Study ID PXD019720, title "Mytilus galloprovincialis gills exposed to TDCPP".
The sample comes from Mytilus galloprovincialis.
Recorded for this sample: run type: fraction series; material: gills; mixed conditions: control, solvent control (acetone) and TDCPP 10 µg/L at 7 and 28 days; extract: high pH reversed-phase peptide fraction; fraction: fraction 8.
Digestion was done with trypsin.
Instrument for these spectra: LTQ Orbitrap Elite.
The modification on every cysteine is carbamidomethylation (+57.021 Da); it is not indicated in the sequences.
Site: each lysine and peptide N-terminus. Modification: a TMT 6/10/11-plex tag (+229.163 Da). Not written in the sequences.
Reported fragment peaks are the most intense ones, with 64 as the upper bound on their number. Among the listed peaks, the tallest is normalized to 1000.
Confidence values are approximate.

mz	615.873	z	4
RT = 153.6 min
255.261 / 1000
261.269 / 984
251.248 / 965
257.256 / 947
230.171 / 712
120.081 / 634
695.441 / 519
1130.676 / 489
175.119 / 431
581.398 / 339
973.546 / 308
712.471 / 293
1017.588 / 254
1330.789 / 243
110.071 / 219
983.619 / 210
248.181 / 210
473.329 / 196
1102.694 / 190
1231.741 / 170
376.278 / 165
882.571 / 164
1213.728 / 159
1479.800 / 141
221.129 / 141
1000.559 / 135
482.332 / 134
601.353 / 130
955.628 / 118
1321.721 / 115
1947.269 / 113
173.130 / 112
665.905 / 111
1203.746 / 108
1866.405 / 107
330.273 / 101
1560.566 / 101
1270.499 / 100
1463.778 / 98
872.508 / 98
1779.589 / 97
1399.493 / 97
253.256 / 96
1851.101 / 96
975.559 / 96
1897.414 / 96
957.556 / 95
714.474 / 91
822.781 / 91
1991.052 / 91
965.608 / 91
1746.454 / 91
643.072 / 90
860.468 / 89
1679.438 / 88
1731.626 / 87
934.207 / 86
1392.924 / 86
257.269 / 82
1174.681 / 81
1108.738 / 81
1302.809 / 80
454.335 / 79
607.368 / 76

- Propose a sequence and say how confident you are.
  RLVNIGTFTVLQDKLER
ID confidence: 99%

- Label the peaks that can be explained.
  120.08 -> F immonium, 175.12 -> y1, 230.17 -> intact tag, 482.33 -> b2-NH3, 581.40 -> b3-NH3, 601.35 -> internal QDK, 607.37 -> b9-H2O 2+, 665.91 -> b10 2+, 695.44 -> b4-NH3, 712.47 -> b4, 872.51 -> y5-NH3, 882.57 -> b6, 955.63 -> a7, 965.61 -> b7-H2O, 983.62 -> b7, 1000.56 -> y6-NH3, 1017.59 -> y6, 1102.69 -> a8, 1130.68 -> b8, 1203.75 -> a9, 1213.73 -> b9-H2O, 1231.74 -> b9, 1302.81 -> a10, 1330.79 -> b10